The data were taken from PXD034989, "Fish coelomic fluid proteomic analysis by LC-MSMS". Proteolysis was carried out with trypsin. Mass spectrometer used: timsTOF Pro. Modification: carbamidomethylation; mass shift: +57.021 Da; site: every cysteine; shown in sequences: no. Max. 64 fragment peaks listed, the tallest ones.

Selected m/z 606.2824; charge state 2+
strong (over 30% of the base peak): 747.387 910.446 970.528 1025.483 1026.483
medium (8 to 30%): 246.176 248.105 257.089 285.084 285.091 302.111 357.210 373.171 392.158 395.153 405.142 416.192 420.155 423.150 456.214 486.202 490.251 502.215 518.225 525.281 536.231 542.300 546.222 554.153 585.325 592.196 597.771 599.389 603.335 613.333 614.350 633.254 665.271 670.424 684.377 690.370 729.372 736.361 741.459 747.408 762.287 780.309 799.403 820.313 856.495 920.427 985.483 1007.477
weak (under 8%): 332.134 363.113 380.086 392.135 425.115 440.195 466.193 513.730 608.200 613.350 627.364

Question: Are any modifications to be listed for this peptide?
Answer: None to report.

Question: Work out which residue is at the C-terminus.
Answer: Lysine (K).

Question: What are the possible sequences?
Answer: WDYGSLDEVK
Conf.: 0.99

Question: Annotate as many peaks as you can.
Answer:
246.176  y_2
490.251  y_4
603.335  y_5
690.370  y_6
747.387  y_7
910.446  y_8
1025.483  y_9
302.111  b_2
357.210  y_3-18
585.325  y_5-18
729.372  y_7-18
1007.477  y_9-18
597.771  precursor-17(2+)
373.171  GSLD internal
423.150  DYGS internal
1026.483  y_9 iso1